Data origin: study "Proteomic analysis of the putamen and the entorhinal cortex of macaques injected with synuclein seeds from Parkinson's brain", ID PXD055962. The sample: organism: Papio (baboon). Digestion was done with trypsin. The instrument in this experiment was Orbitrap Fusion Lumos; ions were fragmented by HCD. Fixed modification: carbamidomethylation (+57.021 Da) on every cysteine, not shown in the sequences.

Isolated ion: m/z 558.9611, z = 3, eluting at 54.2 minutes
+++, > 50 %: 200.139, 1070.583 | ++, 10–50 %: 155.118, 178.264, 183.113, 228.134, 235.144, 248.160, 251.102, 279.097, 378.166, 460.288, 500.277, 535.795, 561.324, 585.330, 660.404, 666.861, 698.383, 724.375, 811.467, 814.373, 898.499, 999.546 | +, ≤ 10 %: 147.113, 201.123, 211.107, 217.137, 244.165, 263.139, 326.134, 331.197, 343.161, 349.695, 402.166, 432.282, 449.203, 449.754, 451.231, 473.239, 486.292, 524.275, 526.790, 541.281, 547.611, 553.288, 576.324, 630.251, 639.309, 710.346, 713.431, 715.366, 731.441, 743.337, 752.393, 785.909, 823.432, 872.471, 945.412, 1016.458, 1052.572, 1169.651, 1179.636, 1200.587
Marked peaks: 147.11 (y_1), 183.11 (internal-SI-H2O), 200.14 (a_2), 201.12 (internal-SI), 211.11 (b_2-NH3), 228.13 (b_2), 235.14 (internal-YV-CO), 248.16 (y_2), 251.10 (internal-DY-CO), 263.14 (internal-YV), 279.10 (internal-DY), 326.13 (b_3-NH3), 343.16 (b_3), 349.70 (y_6(2+)), 378.17 (internal-DYV), 432.28 (y_4), 449.20 (internal-DYVA), 449.75 (y_8(2+)), 451.23 (internal-IHEA), 500.28 (y_9(2+)), 526.79 (y_10-H2O(2+)), 535.80 (y_10(2+)), 553.29 (prec-NH3(3+)), 561.32 (y_5), 576.32 (y_11-H2O(2+)), 585.33 (y_11(2+)), 666.86 (y_12(2+)), 698.38 (y_6), 715.37 (y_13-H2O(2+)), 724.38 (y_13(2+)), 811.47 (y_7), 898.50 (y_8), 999.55 (y_9), 1052.57 (y_10-H2O), 1070.58 (y_10), 1169.65 (y_11)
Sequence: NLDYVATSIHEAITK (firm)
Modifications: none; Calculated monoisotopic mass: 1673.8625 Da; Share of listed intensity explained: 76%; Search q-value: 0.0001; Precursor neutral mass: 1673.861 Da
Likely also present: FSHEEIAMATVTALR [z=3] - 460.29 (y_4), 630.25 (b_5), 660.40 (y_6), 731.44 (y_7), 743.34 (b_6), 814.37 (b_7), 945.41 (b_8)